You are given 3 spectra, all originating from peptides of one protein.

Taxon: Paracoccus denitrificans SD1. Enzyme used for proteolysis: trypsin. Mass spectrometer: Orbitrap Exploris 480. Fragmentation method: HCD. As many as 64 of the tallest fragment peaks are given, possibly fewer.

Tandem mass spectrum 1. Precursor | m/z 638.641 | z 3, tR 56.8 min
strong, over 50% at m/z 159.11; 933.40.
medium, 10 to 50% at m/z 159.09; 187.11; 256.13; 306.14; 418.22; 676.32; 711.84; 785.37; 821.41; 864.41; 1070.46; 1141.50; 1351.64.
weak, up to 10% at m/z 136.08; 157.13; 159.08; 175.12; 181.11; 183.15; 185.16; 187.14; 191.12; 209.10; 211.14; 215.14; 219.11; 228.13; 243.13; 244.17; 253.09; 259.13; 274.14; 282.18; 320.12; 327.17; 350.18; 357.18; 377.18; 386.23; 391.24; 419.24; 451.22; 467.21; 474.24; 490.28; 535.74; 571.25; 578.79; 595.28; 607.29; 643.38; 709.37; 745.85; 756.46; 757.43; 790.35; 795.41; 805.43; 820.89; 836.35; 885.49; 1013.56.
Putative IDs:
- SVSAFAPIAHPSESDWGR (0.99)
Interpreted peaks: {"y1": 175.12, "y3": 418.22, "y7": 836.35, "y8": 933.40, "y8++": 467.21, "y9": 1070.46, "y9++": 535.74, "y10": 1141.50, "y10++": 571.25, "y12": 1351.64, "y12++": 676.32, "y13++": 711.84, "y14++": 785.37, "y15++": 820.89, "y16++": 864.41, "b2": 187.11, "b3": 274.14, "b3-H2O": 256.13, "b4-H2O": 327.17, "b5-H2O": 474.24, "a2": 159.11, "internal-SA": 159.08, "internal-AH-CO": 181.11, "internal-PI-CO": 183.15, "internal-AF-CO": 191.12, "internal-AH": 209.10, "internal-PI": 211.14, "internal-AF": 219.11, "internal-API": 282.18, "internal-SAF": 306.14, "internal-SAFA": 377.18, "internal-PIAH": 419.24, "imm(W)": 159.09}
Further peaks fit a co-eluting peptide: FDGAEILNATPK/2 at m/z 638.33, with y2 244.17, b3 320.12, y6 643.38, y7 756.46, y10 1013.56

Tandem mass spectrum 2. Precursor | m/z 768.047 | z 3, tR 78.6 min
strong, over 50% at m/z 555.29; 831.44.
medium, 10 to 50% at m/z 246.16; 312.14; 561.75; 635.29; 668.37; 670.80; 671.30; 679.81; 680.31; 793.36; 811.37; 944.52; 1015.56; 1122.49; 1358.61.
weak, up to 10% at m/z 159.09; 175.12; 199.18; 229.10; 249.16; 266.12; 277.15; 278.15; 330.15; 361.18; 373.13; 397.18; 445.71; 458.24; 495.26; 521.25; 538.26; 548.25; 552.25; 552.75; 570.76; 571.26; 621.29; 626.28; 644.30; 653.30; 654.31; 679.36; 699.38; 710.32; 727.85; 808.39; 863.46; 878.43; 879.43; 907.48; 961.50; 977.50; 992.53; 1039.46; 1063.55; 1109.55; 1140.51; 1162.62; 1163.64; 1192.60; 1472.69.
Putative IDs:
- HQSQATGTPMTFAIYLPPDAR (0.99)
Interpreted peaks: {"y1": 175.12, "y2": 246.16, "y3": 361.18, "y4": 458.24, "y5": 555.29, "y5++": 278.15, "y6": 668.37, "y7": 831.44, "y8": 944.52, "y9": 1015.56, "y10": 1162.62, "b2": 266.12, "b5": 552.25, "b6": 653.30, "b7": 710.32, "b8": 811.37, "b10": 1039.46, "b11": 1140.51, "b11++": 570.76, "b12++": 644.30, "b13": 1358.61, "b13++": 679.81, "y5-NH3": 538.26, "b6-H2O": 635.29, "b8-H2O": 793.36, "b8-H2O++": 397.18, "b9-H2O++": 445.71, "b11-H2O": 1122.49, "b11-H2O++": 561.75, "b13-H2O++": 670.80, "b13-NH3++": 671.30, "internal-PM": 229.10, "internal-IY-CO": 249.16, "internal-IY": 277.15, "internal-TPM-H2O": 312.14, "internal-TPM": 330.15, "internal-PMTFA": 548.25, "b11++ isotope": 571.26, "b13++ isotope": 680.31}

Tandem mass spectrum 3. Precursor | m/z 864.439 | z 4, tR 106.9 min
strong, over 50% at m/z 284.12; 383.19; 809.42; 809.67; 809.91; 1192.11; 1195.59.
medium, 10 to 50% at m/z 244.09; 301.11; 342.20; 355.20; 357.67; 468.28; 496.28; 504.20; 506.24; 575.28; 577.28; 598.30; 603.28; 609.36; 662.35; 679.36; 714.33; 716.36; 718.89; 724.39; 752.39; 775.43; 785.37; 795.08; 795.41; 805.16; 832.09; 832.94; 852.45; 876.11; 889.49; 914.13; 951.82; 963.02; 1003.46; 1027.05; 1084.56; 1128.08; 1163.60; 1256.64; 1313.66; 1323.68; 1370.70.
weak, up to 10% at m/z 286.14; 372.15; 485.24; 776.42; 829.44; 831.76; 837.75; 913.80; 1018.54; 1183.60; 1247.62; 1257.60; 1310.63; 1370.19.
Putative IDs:
- GYPGEVLIDQGASDQFLDLLKPEALAHAMAER (0.99)
Interpreted peaks: {"y4": 506.24, "y5": 577.28, "y6": 714.33, "y6++": 357.67, "y7": 785.37, "y9++": 485.24, "y11": 1195.59, "y11++": 598.30, "y12": 1323.68, "y12++": 662.35, "y13++": 718.89, "y14++": 775.43, "y15++": 832.94, "y16++": 889.49, "y17++": 963.02, "y18++": 1027.05, "y19++": 1084.56, "y20++": 1128.08, "y20+++": 752.39, "y21++": 1163.60, "y22++": 1192.11, "y22+++": 795.08, "y23+++": 837.75, "y24++": 1313.66, "y24+++": 876.11, "y25++": 1370.19, "y25+++": 913.80, "b5": 504.20, "b6": 603.28, "b7": 716.36, "b8": 829.44, "y18-NH3++": 1018.54, "y22-NH3++": 1183.60, "y23-NH3++": 1247.62, "a6": 575.28, "internal-DQ": 244.09, "internal-PGE": 284.12, "internal-GEV": 286.14, "internal-DQG": 301.11, "internal-EVL": 342.20, "internal-KPE": 355.20, "internal-DQGA": 372.15, "internal-PGEV": 383.19, "internal-LKPE": 468.28, "internal-PGEVL": 496.28, "internal-PGEVLI": 609.36, "y22+++ isotope": 795.41, "y25+++ isotope": 914.13, "y25++ isotope": 1370.70}

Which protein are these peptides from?
S-formylglutathione hydrolase (fghA, A1AXZ2).

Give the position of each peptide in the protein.
HQSQATGTPMTFAIYLPPDAR (23-43), SVSAFAPIAHPSESDWGR (169-186), GYPGEVLIDQGASDQFLDLLKPEALAHAMAER (213-244).

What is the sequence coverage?
Residues covered: 71; residues in the protein: 279; coverage: 25%.